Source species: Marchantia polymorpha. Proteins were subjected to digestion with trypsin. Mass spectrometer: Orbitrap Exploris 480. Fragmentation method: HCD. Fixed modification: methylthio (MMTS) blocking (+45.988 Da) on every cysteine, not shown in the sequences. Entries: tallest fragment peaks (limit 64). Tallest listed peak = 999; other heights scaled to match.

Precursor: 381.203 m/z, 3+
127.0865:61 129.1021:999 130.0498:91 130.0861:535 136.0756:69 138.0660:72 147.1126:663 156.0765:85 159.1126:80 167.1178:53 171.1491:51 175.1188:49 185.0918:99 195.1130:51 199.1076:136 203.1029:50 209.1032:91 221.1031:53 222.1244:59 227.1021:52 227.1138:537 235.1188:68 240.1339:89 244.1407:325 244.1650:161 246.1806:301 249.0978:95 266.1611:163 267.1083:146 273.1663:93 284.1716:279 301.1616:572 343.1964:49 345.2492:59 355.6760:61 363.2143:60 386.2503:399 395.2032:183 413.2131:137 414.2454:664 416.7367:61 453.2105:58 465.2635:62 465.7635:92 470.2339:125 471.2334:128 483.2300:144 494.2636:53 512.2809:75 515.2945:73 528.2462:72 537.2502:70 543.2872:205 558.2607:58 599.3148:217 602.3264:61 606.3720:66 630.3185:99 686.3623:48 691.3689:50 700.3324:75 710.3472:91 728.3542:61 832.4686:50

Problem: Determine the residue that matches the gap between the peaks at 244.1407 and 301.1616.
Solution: With a residue mass of 57.0215, glycine (G) matches the gap of 57.0209.

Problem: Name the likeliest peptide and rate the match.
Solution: RSGLESVEHK - high

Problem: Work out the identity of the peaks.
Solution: y1-H2O (129.1021) | y1-NH3 (130.0861) | y1 (147.1126) | b2-NH3 (227.1138) | b2 (244.1407) | int. EH-H2O (249.0978) | y2-H2O (266.1611) | int. EH (267.1083) | a3 (273.1663) | y2 (284.1716) | b3 (301.1616) | y6-H2O²⁺ (355.6760) | a4 (386.2503) | y3-H2O (395.2032) | y3 (413.2131) | b4 (414.2454) | int. SVEH (453.2105) | y4 (512.2809) | a5 (515.2945) | b5 (543.2872) | y5 (599.3148) | a6 (602.3264) | b6 (630.3185) | y6-H2O (710.3472) | y6 (728.3542)

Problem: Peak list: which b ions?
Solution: b2, b3, b4, b5 and b6.

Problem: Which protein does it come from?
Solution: Kinesin motor domain-containing protein (AXG93_3242s1210, A0A176WHD9), residues 973 to 982 (not unique: other genes encoding it, 1).

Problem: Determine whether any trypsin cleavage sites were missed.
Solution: The missed-cleavage count is 1, with no cut after R1.

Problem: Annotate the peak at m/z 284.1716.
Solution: The annotation at m/z 284.1716 is y2, which stands for the last 2 residues (HK), charge 1+.